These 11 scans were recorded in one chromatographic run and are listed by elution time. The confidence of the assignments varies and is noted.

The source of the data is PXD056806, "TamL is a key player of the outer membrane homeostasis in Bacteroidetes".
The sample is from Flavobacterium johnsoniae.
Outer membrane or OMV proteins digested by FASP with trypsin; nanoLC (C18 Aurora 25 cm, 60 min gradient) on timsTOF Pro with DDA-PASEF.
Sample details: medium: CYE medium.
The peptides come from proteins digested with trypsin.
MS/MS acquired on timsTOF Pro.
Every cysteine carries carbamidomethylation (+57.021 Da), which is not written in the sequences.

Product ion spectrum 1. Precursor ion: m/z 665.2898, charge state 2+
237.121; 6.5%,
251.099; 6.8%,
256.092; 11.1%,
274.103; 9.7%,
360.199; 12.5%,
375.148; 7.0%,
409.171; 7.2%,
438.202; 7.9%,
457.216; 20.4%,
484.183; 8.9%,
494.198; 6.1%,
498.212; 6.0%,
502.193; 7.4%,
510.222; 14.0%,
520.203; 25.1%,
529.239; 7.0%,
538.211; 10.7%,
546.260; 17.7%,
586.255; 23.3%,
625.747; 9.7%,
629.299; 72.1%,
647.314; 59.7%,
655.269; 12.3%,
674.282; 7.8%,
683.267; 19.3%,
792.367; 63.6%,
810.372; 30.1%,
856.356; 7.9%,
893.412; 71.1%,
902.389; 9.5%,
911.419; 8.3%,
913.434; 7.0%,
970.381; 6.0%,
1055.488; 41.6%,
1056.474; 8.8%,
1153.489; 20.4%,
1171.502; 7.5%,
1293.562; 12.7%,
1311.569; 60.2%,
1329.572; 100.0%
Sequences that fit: {"GTDYTYT[Dehydrated]ADGQR": "weak", "GTDYT[Dehydrated]YTADGQR": "very weak", "GTDYTYTAD[Dehydrated]GQR": "very weak"}
Positional isomers that this scan does not fully resolve.
Fragment assignments for the first candidate:
  360.199 y3
  546.260 y5
  629.299 y6
  792.367 y7
  893.412 y8
  1056.474 y9
  1171.502 y10
  586.255 y10++
  274.103 b3
  538.211 b5
  970.381 b9
  457.216 y4-H2O
  529.239 y5-NH3
  438.202 y8-H2O++
  1153.489 y10-H2O
  256.092 b3-H2O
  520.203 b5-H2O
  683.267 b6-H2O
  510.222 a5
  1329.572 precursor

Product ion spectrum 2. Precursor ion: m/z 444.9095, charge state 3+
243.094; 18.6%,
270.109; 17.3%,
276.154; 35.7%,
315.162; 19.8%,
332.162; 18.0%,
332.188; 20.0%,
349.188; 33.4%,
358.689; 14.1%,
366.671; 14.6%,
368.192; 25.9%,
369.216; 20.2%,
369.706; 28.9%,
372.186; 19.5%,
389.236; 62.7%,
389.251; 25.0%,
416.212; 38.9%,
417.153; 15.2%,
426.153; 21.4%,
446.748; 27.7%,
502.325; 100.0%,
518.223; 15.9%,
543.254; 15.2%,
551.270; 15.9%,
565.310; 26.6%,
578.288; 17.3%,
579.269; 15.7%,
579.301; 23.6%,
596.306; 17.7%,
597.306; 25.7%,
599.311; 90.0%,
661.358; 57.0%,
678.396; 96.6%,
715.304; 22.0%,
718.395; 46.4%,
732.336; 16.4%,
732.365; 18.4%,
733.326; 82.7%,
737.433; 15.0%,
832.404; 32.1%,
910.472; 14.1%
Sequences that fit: unknown

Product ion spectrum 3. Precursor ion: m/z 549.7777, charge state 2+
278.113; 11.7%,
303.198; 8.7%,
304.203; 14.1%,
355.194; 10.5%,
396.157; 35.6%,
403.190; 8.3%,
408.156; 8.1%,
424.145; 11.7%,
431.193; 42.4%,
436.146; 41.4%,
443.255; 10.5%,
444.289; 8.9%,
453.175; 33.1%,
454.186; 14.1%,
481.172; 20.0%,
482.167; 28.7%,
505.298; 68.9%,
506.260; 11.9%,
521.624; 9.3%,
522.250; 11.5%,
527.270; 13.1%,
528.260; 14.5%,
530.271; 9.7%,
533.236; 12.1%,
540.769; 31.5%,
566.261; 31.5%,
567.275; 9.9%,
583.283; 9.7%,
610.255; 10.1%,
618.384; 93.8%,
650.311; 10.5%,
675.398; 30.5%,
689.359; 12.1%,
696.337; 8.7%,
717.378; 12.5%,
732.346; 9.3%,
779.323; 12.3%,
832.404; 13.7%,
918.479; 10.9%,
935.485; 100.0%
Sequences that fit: {"YN[Ammonia-loss]YGLTTVGK": "very weak"}
Fragment assignments:
  303.198 y3
  505.298 y5
  618.384 y6
  675.398 y7
  935.485 y9
  424.145 b3
  481.172 b4
  779.323 b7-NH3
  396.157 a3
  453.175 a4
  540.769 precursor-H2O++
  431.193 internal N[Ammonia-loss]YGL

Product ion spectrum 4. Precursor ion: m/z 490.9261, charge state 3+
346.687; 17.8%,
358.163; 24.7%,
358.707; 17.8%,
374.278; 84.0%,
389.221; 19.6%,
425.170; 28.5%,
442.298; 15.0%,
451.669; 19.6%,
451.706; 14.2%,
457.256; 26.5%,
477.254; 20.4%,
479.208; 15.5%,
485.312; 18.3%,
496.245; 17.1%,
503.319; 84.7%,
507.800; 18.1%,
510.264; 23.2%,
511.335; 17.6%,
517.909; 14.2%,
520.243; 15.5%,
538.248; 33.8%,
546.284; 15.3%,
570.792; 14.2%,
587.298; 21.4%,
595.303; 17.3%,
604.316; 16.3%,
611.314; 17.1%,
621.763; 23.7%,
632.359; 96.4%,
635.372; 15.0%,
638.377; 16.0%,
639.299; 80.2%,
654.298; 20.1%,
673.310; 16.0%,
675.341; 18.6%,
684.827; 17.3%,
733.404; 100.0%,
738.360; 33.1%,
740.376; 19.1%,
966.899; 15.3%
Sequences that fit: {"TLT[Dehydrated]PDEVTEEVKK": "weak", "T[Dehydrated]LTPDEVTEEVKK": "weak"}
Positional isomers that this scan does not fully resolve.
Fragment assignments for the first candidate:
  374.278 y3
  503.319 y4
  632.359 y5
  733.404 y6
  587.298 y10++
  510.264 b5
  639.299 b6
  738.360 b7
  485.312 y4-H2O
  358.163 internal EEV

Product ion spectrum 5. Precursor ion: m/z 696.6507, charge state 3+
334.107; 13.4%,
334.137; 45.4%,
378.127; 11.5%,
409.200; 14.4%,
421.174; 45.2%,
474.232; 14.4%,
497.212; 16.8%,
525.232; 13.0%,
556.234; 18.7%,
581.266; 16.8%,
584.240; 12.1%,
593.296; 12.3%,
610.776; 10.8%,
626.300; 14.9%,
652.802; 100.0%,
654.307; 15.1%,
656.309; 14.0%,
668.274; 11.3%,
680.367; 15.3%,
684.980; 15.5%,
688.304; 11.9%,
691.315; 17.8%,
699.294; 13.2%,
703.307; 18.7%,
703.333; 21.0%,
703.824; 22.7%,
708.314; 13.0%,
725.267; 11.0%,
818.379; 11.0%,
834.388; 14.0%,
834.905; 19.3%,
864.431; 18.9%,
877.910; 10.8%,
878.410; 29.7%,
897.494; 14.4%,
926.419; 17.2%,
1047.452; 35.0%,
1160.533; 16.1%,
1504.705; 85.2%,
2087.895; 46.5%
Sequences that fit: {"FGESYVTSGINDQ[Deamidated]THFER": "moderate", "FGESYVTSGIN[Deamidated]DQTHFER": "very weak"}
Positional isomers that this scan does not fully resolve.
Fragment assignments for the first candidate:
  818.379 y6
  1047.452 y8
  1160.533 y9
  652.802 y11++
  703.333 y12++
  1504.705 y13
  834.388 y14++
  877.910 y15++
  334.137 b3
  421.174 b4
  584.240 b5

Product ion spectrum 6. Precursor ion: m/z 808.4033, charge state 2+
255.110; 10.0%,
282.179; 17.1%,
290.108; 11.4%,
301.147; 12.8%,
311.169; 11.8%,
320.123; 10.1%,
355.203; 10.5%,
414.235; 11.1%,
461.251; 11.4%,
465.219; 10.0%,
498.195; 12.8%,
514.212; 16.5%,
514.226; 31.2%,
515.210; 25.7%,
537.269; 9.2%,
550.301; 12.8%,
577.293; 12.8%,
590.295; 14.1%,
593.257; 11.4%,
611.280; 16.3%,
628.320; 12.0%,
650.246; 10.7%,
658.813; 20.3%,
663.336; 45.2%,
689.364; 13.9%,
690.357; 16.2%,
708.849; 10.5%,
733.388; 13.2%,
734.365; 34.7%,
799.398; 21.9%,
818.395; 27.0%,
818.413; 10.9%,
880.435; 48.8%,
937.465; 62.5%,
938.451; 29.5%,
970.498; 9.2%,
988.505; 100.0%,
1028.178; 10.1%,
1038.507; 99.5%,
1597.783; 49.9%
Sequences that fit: {"ISVNYTGFAGTSQ[Deamidated]AAK": "weak", "ISVNYTGFAGTSQAAK with an M+1 precursor": "very weak"}
The extra dalton could be deamidation or an isotope peak.
Fragment assignments for the first candidate:
  663.336 y7
  734.365 y8
  938.451 y10
  658.813 y13++
  414.235 b4
  577.293 b5
  282.179 b3-H2O
  799.398 precursor-H2O++
  301.147 internal SVN

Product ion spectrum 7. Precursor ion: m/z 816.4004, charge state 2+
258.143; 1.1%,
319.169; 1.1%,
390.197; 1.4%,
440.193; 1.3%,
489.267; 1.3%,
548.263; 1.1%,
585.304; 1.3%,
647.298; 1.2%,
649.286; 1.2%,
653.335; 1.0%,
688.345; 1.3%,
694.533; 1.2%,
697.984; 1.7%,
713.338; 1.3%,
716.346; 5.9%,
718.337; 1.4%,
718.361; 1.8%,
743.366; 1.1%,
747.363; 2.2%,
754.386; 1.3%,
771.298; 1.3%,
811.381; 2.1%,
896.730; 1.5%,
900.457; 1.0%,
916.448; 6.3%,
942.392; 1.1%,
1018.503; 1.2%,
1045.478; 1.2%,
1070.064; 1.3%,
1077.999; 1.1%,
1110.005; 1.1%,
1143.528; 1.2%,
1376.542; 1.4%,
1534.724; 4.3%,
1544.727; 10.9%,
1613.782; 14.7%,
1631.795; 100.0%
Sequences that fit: {"PHGGGGPGVGPICVNEK": "strong"}
Fragment assignments:
  390.197 y3
  489.267 y4
  649.286 y5
  916.448 y8
  585.304 y11++
  1534.724 y16
  716.346 b9
  1143.528 b13
  258.143 y2-H2O
  688.345 a9
  1631.795 precursor

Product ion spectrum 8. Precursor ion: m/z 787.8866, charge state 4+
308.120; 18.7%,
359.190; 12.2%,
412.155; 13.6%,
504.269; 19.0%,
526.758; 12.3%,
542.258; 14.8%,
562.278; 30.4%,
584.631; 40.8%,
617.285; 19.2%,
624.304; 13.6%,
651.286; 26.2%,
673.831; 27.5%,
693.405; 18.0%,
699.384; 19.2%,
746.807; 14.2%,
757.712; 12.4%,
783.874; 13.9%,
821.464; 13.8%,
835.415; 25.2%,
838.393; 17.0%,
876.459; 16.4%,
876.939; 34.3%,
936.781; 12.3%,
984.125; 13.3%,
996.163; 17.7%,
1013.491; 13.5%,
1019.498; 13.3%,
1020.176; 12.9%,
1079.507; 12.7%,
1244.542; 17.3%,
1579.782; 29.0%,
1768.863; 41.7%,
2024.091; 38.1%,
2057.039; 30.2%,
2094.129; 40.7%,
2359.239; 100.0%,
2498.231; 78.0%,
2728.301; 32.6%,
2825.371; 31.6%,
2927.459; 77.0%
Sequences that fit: {"YGSLTEPNIKYNPDTGYLN[Deamidated]GEQYNIRK": "moderate"}
Fragment assignments:
  693.405 y5
  821.464 y6
  504.269 y8++
  1768.863 y15
  2498.231 y21
  2728.301 y23
  308.120 b3
  651.286 b6
  838.393 b15-H2O++
  359.190 internal GSLT

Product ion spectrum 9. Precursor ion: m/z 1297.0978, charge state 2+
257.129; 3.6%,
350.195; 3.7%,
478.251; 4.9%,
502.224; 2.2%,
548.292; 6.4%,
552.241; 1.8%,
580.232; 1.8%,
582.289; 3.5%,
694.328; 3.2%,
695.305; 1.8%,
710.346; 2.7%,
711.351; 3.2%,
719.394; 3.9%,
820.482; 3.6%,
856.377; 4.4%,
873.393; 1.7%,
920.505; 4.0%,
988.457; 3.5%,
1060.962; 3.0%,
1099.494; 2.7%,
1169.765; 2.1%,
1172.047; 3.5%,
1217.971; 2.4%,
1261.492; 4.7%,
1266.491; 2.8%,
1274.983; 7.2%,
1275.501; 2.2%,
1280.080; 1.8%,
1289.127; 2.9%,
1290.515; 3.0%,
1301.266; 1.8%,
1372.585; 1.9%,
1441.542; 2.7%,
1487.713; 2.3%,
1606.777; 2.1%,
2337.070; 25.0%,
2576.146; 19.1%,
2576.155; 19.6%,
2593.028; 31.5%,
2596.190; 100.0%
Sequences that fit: {"QQPDQIYN[Deamidated]GANDDASGVTAVAQMAK": "weak"}
Fragment assignments:
  548.292 y5
  2337.070 y23
  257.129 b2
  710.346 b6
  873.393 b7
  988.457 b8
  580.232 b5-NH3
  856.377 b7-NH3
  1099.494 b10-NH3

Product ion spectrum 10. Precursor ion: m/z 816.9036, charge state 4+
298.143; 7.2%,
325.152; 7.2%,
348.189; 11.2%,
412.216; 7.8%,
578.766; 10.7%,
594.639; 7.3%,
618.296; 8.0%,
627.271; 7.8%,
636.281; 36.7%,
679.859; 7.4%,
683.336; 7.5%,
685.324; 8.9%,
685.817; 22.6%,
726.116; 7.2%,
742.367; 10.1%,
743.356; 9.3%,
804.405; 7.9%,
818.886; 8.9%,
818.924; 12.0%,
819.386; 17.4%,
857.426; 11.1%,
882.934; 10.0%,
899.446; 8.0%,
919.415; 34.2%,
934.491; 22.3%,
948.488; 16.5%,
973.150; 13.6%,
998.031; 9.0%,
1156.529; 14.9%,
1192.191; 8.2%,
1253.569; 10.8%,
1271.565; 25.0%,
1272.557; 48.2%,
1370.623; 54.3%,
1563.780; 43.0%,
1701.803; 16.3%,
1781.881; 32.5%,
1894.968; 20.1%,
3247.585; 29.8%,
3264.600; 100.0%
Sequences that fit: {"AYLYDNKKPEAAAQFALVN[Ammonia-loss]GTPGGTSSYGYK": "weak"}
Fragment assignments:
  919.415 y9
  1271.565 y13
  636.281 y13++
  1370.623 y14
  685.817 y14++
  742.367 y15++
  1701.803 y17
  973.150 y28+++
  348.189 b3
  1563.780 b14
  1781.881 b16
  594.639 b16+++
  1894.968 b17
  1156.529 y12-H2O
  578.766 y12-H2O++
  627.271 y13-H2O++
  882.934 b16-NH3++
  3264.600 precursor

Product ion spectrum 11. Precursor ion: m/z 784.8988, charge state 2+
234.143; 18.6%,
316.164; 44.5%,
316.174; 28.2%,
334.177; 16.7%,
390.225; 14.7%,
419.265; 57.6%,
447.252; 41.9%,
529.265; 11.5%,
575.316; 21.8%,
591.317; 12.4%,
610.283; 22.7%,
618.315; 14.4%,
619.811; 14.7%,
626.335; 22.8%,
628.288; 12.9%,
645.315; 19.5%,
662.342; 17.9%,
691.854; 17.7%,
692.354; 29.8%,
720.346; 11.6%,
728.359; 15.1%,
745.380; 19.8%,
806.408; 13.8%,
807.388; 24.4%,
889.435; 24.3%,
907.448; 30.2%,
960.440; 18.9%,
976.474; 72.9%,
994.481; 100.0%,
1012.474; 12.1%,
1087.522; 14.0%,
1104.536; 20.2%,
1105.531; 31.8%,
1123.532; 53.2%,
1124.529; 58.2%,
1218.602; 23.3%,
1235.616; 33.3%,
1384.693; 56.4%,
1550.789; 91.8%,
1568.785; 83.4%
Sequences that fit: {"VSFLQSTTNLD[Dehydrated]FSK": "weak", "VSFLQSTT[Dehydrated]NLDFSK": "very weak", "VSFLQSTTNLDFS[Dehydrated]K": "very weak"}
Positional isomers that this scan does not fully resolve.
Fragment assignments for the first candidate:
  234.143 y2
  591.317 y5
  806.408 y7
  907.448 y8
  994.481 y9
  1235.616 y11
  618.315 y11++
  691.854 y12++
  334.177 b3
  447.252 b4
  575.316 b5
  662.342 b6
  889.435 y8-H2O
  976.474 y9-H2O
  1104.536 y10-H2O
  1105.531 y10-NH3
  1218.602 y11-NH3
  316.164 b3-H2O
  645.315 b6-NH3
  745.380 b7-H2O
  419.265 a4
  1568.785 precursor
  692.354 y12++ M+1